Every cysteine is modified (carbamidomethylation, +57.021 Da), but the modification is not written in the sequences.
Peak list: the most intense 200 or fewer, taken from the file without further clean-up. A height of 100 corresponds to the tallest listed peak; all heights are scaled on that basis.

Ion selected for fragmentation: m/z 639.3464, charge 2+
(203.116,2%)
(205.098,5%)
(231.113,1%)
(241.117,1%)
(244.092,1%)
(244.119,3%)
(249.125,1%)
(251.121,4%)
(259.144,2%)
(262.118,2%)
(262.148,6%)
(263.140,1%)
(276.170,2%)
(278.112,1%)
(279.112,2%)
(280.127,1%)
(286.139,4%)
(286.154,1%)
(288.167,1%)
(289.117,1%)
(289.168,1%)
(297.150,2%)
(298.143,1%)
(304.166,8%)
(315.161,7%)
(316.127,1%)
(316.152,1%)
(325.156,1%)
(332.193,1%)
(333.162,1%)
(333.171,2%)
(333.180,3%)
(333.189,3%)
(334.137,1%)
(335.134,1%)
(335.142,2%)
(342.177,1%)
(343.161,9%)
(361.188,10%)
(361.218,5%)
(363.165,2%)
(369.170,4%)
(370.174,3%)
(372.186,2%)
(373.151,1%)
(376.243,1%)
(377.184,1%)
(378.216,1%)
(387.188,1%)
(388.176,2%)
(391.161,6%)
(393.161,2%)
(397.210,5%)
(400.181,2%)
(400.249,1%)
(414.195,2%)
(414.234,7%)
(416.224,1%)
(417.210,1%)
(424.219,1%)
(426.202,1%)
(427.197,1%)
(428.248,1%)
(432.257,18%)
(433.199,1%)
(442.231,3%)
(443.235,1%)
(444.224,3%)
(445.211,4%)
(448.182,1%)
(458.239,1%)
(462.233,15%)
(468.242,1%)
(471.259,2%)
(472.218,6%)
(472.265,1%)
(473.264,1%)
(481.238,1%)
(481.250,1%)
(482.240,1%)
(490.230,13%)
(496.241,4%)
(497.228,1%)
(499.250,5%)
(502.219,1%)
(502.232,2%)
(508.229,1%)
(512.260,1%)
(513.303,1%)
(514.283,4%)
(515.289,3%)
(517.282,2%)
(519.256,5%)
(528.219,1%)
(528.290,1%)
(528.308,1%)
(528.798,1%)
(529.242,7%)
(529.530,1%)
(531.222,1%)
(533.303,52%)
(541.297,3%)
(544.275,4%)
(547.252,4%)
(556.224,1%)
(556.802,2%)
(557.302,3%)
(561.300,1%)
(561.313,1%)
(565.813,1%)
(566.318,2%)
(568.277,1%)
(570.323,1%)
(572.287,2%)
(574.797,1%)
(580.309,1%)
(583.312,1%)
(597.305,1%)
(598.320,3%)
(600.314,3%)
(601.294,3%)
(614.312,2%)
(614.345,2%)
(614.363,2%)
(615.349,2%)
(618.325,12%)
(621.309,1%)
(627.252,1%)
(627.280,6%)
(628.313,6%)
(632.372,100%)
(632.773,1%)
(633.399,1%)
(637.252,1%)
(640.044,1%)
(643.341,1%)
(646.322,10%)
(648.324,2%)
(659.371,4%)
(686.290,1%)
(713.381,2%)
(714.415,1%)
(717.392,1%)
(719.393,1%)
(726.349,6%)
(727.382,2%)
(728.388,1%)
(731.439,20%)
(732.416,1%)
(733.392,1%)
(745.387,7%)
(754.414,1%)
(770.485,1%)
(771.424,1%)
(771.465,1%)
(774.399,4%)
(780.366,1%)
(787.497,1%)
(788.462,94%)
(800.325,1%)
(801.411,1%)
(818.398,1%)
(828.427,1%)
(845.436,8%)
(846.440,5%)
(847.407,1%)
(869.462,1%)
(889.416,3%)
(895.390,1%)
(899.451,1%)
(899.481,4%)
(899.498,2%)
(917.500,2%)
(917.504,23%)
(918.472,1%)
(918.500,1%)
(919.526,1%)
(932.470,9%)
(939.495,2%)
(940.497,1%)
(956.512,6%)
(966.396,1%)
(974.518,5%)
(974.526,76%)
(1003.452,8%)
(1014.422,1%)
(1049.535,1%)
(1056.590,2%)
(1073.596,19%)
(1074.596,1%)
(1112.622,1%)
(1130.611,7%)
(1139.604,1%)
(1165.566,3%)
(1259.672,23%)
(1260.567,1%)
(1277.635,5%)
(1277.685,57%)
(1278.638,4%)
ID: FGVGEGVVTAVSR, firm, 99%
Mods: none
Formula: C56H92N16O18
Backbone bonds with an ion: 11 of 12
From protein: Type I secretion protein CdzB, adaptor (cdzB, A0A0H3C5E3)
Residues: 330-342
Measured neutral mass: 1276.678 Da
Peaks accounted for: 262.148: y2, 361.218: y3, 432.257: y4, 533.303: y5, 632.372: y6, 731.439: y7, 788.462: y8, 917.504: y9, 974.526: y10, 1073.596: y11, 1130.611: y12, 565.813: y12++, 205.098: b2, 304.166: b3, 361.188: b4, 490.230: b5, 547.252: b6, 646.322: b7, 745.387: b8, 614.363: y6-H2O, 714.415: y7-NH3, 899.498: y9-H2O, 956.512: y10-H2O, 528.290: y11-H2O++, 556.802: y12-H2O++, 557.302: y12-NH3++, 286.154: b3-H2O, 472.218: b5-H2O, 529.242: b6-H2O, 628.313: b7-H2O, 727.382: b8-H2O, 828.427: b9-H2O, 899.451: b10-H2O, 276.170: a3, 462.233: a5, 519.256: a6, 618.325: a7, 717.392: a8, 1277.685: precursor, 244.092: int(GEG), 286.139: int(VGE), 343.161: int(GVGE), 566.318: y12++ isotope, 728.388: b8-H2O isotope, 918.500: y9 isotope, 1074.596: y11 isotope
Likely also present: SGSLSADLLEER, charge 2, m/z 638.82; its peaks: 659.371: y5, 774.399: y6, 845.436: y7, 932.470: y8

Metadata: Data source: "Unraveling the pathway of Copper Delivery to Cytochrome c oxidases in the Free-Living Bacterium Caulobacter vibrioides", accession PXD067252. The sample was sourced from Caulobacter vibrioides NA1000. Conditions of this sample: strain: NA1000; material: whole cells. The sample was digested using trypsin. Spectra were acquired on timsTOF Pro.